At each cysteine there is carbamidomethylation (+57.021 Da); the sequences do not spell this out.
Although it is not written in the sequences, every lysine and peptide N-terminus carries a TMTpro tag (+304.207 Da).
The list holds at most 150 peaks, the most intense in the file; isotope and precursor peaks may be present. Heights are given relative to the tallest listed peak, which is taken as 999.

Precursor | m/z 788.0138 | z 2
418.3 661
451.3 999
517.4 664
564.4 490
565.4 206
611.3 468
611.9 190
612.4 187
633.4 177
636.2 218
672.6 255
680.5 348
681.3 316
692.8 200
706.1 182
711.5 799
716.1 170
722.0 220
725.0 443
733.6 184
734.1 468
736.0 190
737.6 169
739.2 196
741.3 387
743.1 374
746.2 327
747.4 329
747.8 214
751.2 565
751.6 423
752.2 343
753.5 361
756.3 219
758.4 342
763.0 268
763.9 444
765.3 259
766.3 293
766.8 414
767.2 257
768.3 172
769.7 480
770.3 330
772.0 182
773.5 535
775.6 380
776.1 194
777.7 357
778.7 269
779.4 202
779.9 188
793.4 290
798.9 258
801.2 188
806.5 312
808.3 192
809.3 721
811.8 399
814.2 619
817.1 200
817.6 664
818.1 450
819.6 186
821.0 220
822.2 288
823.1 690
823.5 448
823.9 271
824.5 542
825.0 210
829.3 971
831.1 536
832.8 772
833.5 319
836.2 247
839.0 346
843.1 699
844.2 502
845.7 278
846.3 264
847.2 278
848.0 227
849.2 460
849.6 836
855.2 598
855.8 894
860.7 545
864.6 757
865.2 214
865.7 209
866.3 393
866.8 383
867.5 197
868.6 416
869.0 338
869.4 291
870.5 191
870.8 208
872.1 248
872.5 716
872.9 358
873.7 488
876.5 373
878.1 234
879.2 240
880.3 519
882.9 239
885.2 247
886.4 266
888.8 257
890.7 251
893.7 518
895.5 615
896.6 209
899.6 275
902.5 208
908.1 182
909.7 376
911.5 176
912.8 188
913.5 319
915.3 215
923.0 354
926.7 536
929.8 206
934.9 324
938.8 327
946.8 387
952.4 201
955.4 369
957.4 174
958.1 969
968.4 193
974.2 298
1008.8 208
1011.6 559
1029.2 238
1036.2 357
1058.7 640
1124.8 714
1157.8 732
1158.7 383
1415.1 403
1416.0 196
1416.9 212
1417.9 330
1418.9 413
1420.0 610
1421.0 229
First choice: LVYAIFLK, probability 99%
PTMs: only the fixed ones; Precursor mass error: +2.4 ppm; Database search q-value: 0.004; Organism: Macaca mulatta; Precursor neutral mass: 1574.013 Da; Residues whose order the peaks leave open: none
Peaks accounted for: 418.3: b1 | 451.3: y1 | 517.4: b2 | 564.4: y2 | 565.4: y2 isotope | 680.5: b3 | 711.5: y3 | 824.5: y4 | 864.6: b5 | 895.5: y5 | 896.6: y5 isotope | 1011.6: b6 | 1058.7: y6 | 1124.8: b7 | 1157.8: y7 | 1158.7: y7 isotope

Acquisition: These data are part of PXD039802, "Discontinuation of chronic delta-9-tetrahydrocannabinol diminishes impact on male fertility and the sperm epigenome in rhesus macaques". organism=Macaca mulatta. The sample: run type: fraction series; material: seminal fluid; mixed conditions: pre-THC, moderate THC, heavy THC and post-discontinuation samples plus pooled reference. The peptides result from digestion with trypsin. The instrument used was Orbitrap Fusion. Fragment tolerance: 0.5 m/z.